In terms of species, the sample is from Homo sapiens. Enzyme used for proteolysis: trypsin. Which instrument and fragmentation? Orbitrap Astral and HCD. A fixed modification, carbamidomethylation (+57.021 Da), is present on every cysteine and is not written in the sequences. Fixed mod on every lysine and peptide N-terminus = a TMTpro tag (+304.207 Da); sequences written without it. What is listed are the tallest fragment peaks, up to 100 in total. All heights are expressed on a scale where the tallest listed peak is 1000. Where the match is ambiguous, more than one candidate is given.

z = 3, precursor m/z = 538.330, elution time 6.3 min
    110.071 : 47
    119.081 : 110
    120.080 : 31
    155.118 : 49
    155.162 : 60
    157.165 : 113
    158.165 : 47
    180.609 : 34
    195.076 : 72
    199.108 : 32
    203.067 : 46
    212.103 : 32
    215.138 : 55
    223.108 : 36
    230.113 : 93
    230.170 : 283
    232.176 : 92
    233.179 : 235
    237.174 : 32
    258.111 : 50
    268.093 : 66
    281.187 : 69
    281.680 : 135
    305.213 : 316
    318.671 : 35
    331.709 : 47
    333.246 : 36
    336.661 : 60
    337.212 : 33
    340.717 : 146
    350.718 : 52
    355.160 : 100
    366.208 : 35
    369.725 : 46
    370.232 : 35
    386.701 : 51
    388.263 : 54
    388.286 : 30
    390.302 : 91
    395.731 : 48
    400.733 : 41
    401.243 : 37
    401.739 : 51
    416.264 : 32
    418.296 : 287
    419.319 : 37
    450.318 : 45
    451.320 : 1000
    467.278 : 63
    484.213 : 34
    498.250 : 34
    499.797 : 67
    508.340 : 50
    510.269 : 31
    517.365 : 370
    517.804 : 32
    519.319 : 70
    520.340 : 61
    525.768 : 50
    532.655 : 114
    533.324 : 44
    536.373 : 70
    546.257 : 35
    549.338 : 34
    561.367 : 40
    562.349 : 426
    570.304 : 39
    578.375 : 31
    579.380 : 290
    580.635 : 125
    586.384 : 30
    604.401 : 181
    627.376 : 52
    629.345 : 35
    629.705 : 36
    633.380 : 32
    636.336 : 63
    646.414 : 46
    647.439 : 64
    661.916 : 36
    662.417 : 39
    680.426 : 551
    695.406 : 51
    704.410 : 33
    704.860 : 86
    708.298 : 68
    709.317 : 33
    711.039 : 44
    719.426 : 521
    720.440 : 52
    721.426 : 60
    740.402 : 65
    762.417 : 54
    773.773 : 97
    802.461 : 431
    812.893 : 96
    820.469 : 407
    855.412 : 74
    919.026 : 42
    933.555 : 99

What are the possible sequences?
LVSDTITQK
Conf.: 0.99

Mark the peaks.
ion	m/z
y1+	451.320
y3+	680.426
b4+	719.426
b5-H2O+	802.461
y2-NH3+	562.349
b5+	820.469
b2+	517.365
whole tag	305.213
y2+	579.380
b1+	418.296
b3+	604.401
y3++	340.717
y2-NH3++	281.680
parent-NH3+++	532.655
b6+	933.555
TQ internal	230.113
a1+	390.302
TI internal	215.138
y3-H2O++	331.709
SD internal	203.067
y2-H2O+	561.367
y3-H2O+	662.417
y7+++	366.208
TQ-H2O internal	212.103
b3-H2O+	586.384